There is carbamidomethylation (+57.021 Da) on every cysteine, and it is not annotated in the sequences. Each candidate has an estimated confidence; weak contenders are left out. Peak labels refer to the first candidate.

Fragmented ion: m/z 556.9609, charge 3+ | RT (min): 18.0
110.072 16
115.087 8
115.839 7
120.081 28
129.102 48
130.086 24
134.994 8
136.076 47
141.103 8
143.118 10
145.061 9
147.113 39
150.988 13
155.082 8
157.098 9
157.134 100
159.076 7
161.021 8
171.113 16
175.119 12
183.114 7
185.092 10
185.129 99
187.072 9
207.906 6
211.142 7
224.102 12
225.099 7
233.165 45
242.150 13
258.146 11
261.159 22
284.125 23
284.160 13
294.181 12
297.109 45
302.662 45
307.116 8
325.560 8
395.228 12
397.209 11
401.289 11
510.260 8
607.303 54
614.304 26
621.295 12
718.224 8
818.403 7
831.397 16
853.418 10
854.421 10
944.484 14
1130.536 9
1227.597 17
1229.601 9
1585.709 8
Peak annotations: 147.113 -> y1 +K | 294.181 -> y2 +F | 395.228 -> y3 +T | 510.260 -> y4 +D | 607.303 -> y5 +P | 831.397 -> y7 +SH | 944.484 -> y8 +L | 1130.536 -> y10 +GE | 1227.597 -> y11 +P | 614.304 -> y11^2 | 185.129 -> b2 +IA | 129.102 -> y1-H2O | 130.086 -> y1-NH3 | 157.134 -> a2 | 143.118 -> internal IG-CO | 145.061 -> internal GS | 155.082 -> internal PG | 157.098 -> internal SP-CO | 159.076 -> internal GE-CO | 171.113 -> internal IG | 185.092 -> internal SP | 187.072 -> internal GE | 225.099 -> internal SH | 242.150 -> internal AIG | 258.146 -> internal IGS | 284.125 -> internal PGE | 397.209 -> internal PGEL | 621.295 -> internal PGELSH | 110.072 -> immonium H | 120.081 -> immonium F
Rank 1: IAIGSPGELSHPDTFK
Probability: 99%
PTMs: none | Molecular formula: C75H117N19O24 | Theoretical neutral mass: 1667.8519 Da | Explained intensity: 63% | Bond coverage: 10 of 15 | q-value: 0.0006 | Protein match: Tonoplast intrinsic protein (LOC100843246, I1HVT6) | Residues: 6-21 | Observed mass: 1667.861 Da | Order not shown by the fragments: I1-A2, I3-S5, G7-E8, S10-H11

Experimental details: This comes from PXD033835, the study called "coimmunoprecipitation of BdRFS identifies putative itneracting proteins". Sample species: Brachypodium distachyon. Digestion enzyme: trypsin. Data were collected with HCD fragmentation on Q Exactive HF.